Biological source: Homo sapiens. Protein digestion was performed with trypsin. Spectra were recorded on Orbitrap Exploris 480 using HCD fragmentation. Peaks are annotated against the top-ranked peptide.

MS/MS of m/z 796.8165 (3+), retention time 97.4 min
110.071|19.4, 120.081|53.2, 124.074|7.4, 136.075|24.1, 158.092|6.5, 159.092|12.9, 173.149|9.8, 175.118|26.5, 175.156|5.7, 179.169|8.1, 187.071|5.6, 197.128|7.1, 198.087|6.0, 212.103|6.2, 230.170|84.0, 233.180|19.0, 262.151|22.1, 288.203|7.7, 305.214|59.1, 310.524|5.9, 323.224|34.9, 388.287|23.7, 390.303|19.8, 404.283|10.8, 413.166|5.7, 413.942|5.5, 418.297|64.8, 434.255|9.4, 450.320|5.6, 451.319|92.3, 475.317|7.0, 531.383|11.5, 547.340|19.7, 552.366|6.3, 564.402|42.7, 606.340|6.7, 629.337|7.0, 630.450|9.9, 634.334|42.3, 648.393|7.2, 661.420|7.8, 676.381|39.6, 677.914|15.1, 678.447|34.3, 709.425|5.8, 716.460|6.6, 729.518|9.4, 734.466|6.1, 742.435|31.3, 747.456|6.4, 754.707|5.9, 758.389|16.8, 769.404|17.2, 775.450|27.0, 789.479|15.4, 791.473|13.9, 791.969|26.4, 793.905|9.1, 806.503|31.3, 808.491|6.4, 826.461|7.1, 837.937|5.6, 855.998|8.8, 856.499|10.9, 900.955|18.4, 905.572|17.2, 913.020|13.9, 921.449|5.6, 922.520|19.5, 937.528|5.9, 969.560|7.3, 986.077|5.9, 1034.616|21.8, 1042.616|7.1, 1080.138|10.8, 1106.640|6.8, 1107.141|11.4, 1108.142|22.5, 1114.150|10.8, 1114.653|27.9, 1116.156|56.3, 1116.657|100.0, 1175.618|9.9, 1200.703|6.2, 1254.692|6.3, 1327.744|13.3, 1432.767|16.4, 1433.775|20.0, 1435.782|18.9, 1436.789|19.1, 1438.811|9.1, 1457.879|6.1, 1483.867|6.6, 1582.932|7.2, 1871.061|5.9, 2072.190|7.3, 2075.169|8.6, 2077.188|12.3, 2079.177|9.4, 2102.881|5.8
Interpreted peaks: 451.32: y1 +K[+304.2071] | 564.40: y2 +L | 678.45: y3 +N | 806.50: y4 +Q | 905.57: y5 +V | 1034.62: y6 +E | 986.08: y11++ | 418.30: b1 +[+304.2071]-I | 547.34: b2 +E | 676.38: b3 +E | 775.45: b4 +V | 922.52: b5 +F | 677.91: b6++ +K[+304.2071] | 1483.87: b7 +E | 742.44: b7++ | 1582.93: b8 +V | 791.97: b8++ | 856.00: b9++ +Q | 913.02: b10++ +N | 969.56: b11++ +L | 661.42: y3-NH3 | 789.48: y4-NH3 | 390.30: a1 | 648.39: a3 | 747.46: a4 | 808.49: internal-EVFK[+304.2071] | 120.08: immonium F | 305.21: intact tag | 856.50: b9++ M+1
Sequences that fit:
  [+304.2071]-IEEVFK[+304.2071]EVQNLK[+304.2071]	99%
PTMs: a TMTpro tag on the N-terminus, a TMTpro tag on K6 and a TMTpro tag on K12 | Elemental formula: C91[13C]21H185N19[15N]6O30 | Calculated monoisotopic mass: 2387.4246 Da | Error: +1.3 ppm | Share of listed intensity explained: 41% | Cleavages seen: 11 of 11 | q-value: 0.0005 | Measured neutral mass: 2387.428 Da | Order not fixed by the main ion series: none